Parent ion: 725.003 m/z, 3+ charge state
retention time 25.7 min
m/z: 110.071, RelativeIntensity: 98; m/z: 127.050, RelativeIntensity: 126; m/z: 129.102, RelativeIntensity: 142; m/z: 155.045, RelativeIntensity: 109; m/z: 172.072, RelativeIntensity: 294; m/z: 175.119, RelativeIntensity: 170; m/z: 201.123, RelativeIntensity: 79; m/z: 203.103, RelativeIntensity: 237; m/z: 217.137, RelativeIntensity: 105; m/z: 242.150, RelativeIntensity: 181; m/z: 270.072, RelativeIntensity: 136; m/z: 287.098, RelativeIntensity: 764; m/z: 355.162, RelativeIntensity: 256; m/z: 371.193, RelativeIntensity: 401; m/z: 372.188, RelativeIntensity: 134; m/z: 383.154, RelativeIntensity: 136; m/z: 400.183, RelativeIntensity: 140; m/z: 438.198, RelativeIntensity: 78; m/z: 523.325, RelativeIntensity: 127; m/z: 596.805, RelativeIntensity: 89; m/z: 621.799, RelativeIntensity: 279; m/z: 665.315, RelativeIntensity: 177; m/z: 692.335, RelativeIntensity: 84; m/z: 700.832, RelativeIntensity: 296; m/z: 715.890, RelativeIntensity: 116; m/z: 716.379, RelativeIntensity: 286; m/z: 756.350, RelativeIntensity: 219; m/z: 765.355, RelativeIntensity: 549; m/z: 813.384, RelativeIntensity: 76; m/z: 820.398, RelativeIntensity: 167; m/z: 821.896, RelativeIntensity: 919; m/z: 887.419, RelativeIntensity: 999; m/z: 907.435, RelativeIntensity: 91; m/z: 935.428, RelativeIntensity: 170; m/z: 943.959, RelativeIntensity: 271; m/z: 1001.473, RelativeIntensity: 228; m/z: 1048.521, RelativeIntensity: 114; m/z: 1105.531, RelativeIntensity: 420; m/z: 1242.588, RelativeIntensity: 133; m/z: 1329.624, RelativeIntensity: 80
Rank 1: GNDLMIEASHGLDEQEMKR, 0.99
PTMs: none
Elemental formula: C88H145N27O33S2
Monoisotopic mass: 2171.9940 Da
Share of listed intensity explained: 73%
Bonds covered: 12 of 18
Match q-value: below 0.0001
Source protein: Transcriptional regulator, NifA subfamily, Fis Family (Amuc_0366, B2UMZ9)
Position in protein: 55-73
Species: Akkermansia muciniphila
Neutral mass: 2171.987 Da
Labelled peaks:
m/z: 110.071, RelativeIntensity: 98, ann: immonium H; m/z: 127.050, RelativeIntensity: 126, ann: none; m/z: 129.102, RelativeIntensity: 142, ann: none; m/z: 155.045, RelativeIntensity: 109, ann: b2-NH3; m/z: 172.072, RelativeIntensity: 294, ann: b2; m/z: 175.119, RelativeIntensity: 170, ann: y1; m/z: 201.123, RelativeIntensity: 79, ann: none; m/z: 203.103, RelativeIntensity: 237, ann: none; m/z: 217.137, RelativeIntensity: 105, ann: none; m/z: 242.150, RelativeIntensity: 181, ann: none; m/z: 270.072, RelativeIntensity: 136, ann: b3-NH3; m/z: 287.098, RelativeIntensity: 764, ann: b3; m/z: 355.162, RelativeIntensity: 256, ann: none; m/z: 371.193, RelativeIntensity: 401, ann: none; m/z: 372.188, RelativeIntensity: 134, ann: a4; m/z: 383.154, RelativeIntensity: 136, ann: b4-NH3; m/z: 400.183, RelativeIntensity: 140, ann: b4; m/z: 438.198, RelativeIntensity: 78, ann: none; m/z: 523.325, RelativeIntensity: 127, ann: none; m/z: 596.805, RelativeIntensity: 89, ann: none; m/z: 621.799, RelativeIntensity: 279, ann: y10++; m/z: 665.315, RelativeIntensity: 177, ann: y11++; m/z: 692.335, RelativeIntensity: 84, ann: none; m/z: 700.832, RelativeIntensity: 296, ann: y12++; m/z: 715.890, RelativeIntensity: 116, ann: none; m/z: 716.379, RelativeIntensity: 286, ann: none; m/z: 756.350, RelativeIntensity: 219, ann: y13-H2O++; m/z: 765.355, RelativeIntensity: 549, ann: y13++; m/z: 813.384, RelativeIntensity: 76, ann: y14-NH3++; m/z: 820.398, RelativeIntensity: 167, ann: y6; m/z: 821.896, RelativeIntensity: 919, ann: y14++; m/z: 887.419, RelativeIntensity: 999, ann: y15++; m/z: 907.435, RelativeIntensity: 91, ann: none; m/z: 935.428, RelativeIntensity: 170, ann: y7; m/z: 943.959, RelativeIntensity: 271, ann: y16++; m/z: 1001.473, RelativeIntensity: 228, ann: y17++; m/z: 1048.521, RelativeIntensity: 114, ann: none; m/z: 1105.531, RelativeIntensity: 420, ann: y9; m/z: 1242.588, RelativeIntensity: 133, ann: y10; m/z: 1329.624, RelativeIntensity: 80, ann: y11

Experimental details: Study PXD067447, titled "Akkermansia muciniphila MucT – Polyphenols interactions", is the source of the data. Derived from Akkermansia muciniphila ATCC BAA-835. Recorded for this sample: strain: MucT (ATCC BAA-835); material: cells; medium: basal medium; treatment: vehicle control; time: 21 h. Protease for the digest: trypsin. Tandem mass spectra were obtained on Orbitrap Exploris 480 by means of HCD fragmentation.